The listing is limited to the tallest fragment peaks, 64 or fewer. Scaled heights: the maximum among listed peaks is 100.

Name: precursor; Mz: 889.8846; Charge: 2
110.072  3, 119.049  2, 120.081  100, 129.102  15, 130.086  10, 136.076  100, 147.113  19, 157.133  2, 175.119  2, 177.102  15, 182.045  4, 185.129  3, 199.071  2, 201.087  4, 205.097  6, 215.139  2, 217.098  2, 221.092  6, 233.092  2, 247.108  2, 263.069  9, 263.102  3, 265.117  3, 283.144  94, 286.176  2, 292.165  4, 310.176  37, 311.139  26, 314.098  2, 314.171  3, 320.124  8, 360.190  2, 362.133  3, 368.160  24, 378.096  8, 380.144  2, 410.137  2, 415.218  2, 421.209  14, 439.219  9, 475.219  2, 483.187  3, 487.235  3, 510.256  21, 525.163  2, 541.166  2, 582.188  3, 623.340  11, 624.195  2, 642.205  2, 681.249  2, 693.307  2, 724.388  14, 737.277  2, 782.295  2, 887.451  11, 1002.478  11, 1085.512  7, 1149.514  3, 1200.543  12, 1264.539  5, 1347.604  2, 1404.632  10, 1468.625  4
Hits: {"FYGFDM(ox)DYTLAEYK": "99%"}
Modifications: oxidation on M6
Precursor mass error: +0.1 ppm
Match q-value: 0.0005
Precursor neutral mass: 1777.755 Da
Matched peaks: immonium F (120.081) | y1-18 (129.102) | y1-17 (130.086) | immonium Y (136.076) | y1 (147.113) | internal LA-28 (157.133) | internal GF-28 (177.102) | internal LA (185.129) | internal AE (201.087) | internal GF (205.097) | internal TL (215.139) | internal YG (221.092) | internal YT-18 (247.108) | internal DM(ox) (263.069) | internal FD (263.102) | internal YT (265.117) | a2 (283.144) | internal TLA (286.176) | y2-18 (292.165) | y2 (310.176) | b2 (311.139) | internal LAE (314.171) | internal GFD (320.124) | internal DYT-18 (362.133) | b3 (368.160) | internal DM(ox)D (378.096) | internal DYT (380.144) | internal FDM(ox) (410.137) | internal TLAE (415.218) | y3-18 (421.209) | y3 (439.219) | internal YGFD (483.187) | y4 (510.256) | internal FDM(ox)D (525.163) | y5 (623.340) | y6 (724.388) | y7 (887.451) | y8 (1002.478) | y9-64 (1085.512) | y9 (1149.514) | y10-64 (1200.543) | y10 (1264.539) | y11-64 (1347.604) | y12-64 (1404.632) | y12 (1468.625)

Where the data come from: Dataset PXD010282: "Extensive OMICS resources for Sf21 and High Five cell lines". Species listed for the study: Spodoptera frugiperda and Trichoplusia ni. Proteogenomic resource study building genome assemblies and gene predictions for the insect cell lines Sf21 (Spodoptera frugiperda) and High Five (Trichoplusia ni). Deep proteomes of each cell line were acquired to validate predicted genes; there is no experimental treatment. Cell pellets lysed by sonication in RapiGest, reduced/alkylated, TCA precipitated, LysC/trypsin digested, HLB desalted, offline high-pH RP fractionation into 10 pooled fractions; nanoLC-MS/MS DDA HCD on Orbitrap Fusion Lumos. Conditions of this sample: strain: Sf21; material: cells; extract: tryptic peptides, high pH reversed-phase prefractionated; method: MaxQuant Andromeda peak list, HCD FTMS. Proteins were proteolysed with trypsin. Where isotope peaks gave a fragment's charge, it was converted to its singly charged m/z.